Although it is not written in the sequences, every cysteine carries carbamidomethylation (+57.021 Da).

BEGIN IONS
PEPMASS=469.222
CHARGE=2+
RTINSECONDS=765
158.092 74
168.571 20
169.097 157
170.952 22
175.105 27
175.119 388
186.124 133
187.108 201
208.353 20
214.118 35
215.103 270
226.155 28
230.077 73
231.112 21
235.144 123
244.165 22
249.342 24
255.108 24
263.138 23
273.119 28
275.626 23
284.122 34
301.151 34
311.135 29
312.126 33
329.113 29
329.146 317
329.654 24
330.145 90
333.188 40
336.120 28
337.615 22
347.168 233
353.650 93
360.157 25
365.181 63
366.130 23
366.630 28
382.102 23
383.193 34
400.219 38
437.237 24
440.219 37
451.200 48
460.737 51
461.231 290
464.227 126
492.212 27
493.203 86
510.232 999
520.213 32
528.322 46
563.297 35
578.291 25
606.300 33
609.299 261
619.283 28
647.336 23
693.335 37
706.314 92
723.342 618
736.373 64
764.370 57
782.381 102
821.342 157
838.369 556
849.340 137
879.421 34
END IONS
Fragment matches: 175.12 -> y1 +R, 347.17 -> y3 +GD, 510.23 -> y4 +Y, 609.30 -> y5 +V, 723.34 -> y6 +N, 838.37 -> y7 +D, 215.10 -> b2 +VD, 329.15 -> b3 +N, 158.09 -> y1-NH3, 273.12 -> y2-NH3, 330.15 -> y3-NH3, 493.20 -> y4-NH3, 706.31 -> y6-NH3, 821.34 -> y7-NH3, 311.14 -> b3-H2O, 187.11 -> a2, 301.15 -> a3, 186.12 -> internal NV-CO, 214.12 -> internal NV, 230.08 -> internal DN, 235.14 -> internal VY-CO, 263.14 -> internal VY, 336.12 -> internal YGD, 492.21 -> internal DNVY
Top candidate: VDNVYGDR
Match confidence: near certain, 99%
Could also be: none
Theoretical neutral mass: 936.4301 Da
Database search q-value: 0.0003
Stretches of unproven order: G6-D7

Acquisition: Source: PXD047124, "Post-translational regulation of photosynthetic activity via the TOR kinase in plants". The sample was prepared from Nicotiana benthamiana. The sample: material: leaf; treatment: biotin labelling; time: 30 min; extract: streptavidin enrichment of biotinylated proteins. Proteolysis was carried out with trypsin. Instrument: Q Exactive (fragmentation by HCD).